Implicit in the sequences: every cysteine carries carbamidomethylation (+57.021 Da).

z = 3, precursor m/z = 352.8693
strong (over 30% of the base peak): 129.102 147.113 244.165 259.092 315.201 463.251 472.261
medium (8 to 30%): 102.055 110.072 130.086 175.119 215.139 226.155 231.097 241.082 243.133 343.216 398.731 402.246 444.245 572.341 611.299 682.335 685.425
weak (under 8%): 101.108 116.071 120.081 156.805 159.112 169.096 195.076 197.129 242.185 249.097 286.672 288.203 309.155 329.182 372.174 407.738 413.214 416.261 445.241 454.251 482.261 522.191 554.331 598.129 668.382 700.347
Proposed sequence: IEELKEAPK
Confidence: 0.99
Also possible: none in contention
Modified residues: none
Monoisotopic mass: 1055.5863 Da
Error: -0.2 ppm
Intensity explained: 81%
Bonds covered: 8 of 8
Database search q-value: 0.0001
Measured neutral mass: 1055.586 Da
Interpreted peaks: imm K (101.11), imm E (102.06), y1-H2O (129.10), y1-NH3 (130.09), y1 (147.11), internal AP (169.10), a2 (215.14), y2-H2O (226.16), internal EE-CO (231.10), internal EE-H2O (241.08), internal LK (242.19), b2 (243.13), y2 (244.17), internal EE (259.09), y5++ (286.67), y3 (315.20), internal KEA (329.18), y6++ (343.22), b3 (372.17), y7-H2O++ (398.73), y7++ (407.74), y4 (444.25), y8-H2O++ (463.25), y8++ (472.26), y5-H2O (554.33), y5 (572.34), y6 (685.43)

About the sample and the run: The sample was prepared from Macaca mulatta. The sample: material: cerebrospinal fluid. Digestion of the proteins employed trypsin. Instrument: Q Exactive (fragmentation by HCD).